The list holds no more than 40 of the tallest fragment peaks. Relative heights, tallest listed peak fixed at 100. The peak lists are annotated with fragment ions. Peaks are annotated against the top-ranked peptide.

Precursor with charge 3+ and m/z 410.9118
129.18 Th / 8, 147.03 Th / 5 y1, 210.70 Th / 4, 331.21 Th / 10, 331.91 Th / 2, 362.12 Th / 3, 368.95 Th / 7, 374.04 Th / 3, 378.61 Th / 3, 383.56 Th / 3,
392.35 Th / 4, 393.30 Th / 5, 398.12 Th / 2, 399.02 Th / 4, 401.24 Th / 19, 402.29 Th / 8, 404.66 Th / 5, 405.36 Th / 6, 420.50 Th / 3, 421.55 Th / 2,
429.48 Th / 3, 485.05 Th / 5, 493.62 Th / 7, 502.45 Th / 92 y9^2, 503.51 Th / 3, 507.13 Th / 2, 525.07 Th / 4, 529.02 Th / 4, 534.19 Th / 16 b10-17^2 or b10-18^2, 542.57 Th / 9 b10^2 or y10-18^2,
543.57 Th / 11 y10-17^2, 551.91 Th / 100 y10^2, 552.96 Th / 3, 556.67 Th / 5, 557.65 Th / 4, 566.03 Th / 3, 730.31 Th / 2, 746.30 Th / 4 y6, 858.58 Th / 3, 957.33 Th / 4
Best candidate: KVGTVTRDQVK, 0.99
Monoisotopic mass: 1229.7092 Da
Precursor error: +3.6 ppm
Bond coverage: 4 of 10
Protein: Large ribosomal subunit protein uL11 (rplK, A0A2T5IJA7)
Residues: 96-106
Taxon: Trichococcus patagoniensis

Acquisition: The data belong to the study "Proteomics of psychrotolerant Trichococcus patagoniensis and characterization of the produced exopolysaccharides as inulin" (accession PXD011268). The sample was sourced from Trichococcus patagoniensis. Experimental condition: strain: DSM 18806T; material: cells; treatment: growth at 30 °C; extract: French press lysate, in-gel tryptic digest; fraction: gel slice d. Protease used: trypsin. The mass spectrometer used was LTQ Orbitrap, with CID as the fragmentation method. MS2 resolution: low (0.5 m/z tolerance).